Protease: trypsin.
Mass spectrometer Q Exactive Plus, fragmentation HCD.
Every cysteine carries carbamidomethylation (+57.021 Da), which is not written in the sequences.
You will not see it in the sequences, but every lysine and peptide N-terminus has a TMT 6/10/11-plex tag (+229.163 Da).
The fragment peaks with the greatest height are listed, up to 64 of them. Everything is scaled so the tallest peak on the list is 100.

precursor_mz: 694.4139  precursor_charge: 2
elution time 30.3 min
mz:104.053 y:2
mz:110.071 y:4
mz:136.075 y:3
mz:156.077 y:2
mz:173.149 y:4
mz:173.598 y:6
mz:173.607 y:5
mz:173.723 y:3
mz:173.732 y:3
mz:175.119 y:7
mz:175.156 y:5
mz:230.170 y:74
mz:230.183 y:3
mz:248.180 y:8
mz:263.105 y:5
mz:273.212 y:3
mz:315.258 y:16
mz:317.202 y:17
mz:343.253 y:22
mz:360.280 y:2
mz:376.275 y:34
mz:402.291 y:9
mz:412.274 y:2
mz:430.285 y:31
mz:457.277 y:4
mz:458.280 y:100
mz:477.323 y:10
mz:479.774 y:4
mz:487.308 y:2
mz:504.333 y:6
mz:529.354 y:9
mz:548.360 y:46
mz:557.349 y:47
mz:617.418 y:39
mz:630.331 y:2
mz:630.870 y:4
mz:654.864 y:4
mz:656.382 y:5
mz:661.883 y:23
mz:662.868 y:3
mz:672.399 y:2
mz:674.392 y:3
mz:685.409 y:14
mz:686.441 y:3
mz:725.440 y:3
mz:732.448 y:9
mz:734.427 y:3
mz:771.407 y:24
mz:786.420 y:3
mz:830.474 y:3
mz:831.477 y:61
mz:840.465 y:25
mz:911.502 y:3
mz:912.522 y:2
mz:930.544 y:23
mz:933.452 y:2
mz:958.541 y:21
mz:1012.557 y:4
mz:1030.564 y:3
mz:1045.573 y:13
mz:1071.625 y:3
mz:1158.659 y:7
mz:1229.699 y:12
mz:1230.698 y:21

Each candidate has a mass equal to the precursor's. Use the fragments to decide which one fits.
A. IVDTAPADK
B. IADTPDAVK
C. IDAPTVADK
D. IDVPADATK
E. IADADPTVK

D = IDVPADATK. The b and y ion matches total 6 for A, 4 for B, 6 for C, 14 for D and 4 for E.

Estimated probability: 99%
Annotation: 230.170 whole tag, 315.258 a1, 343.253 b1, 376.275 y1, 430.285 a2, 458.280 b2, 477.323 y2, 529.354 a3, 548.360 y3, 557.349 b3, 685.409 prec-18^2, 725.440 b5, 734.427 y5, 831.477 y6, 840.465 b6, 911.502 b7, 930.544 y7, 1012.557 b8, 1045.573 y8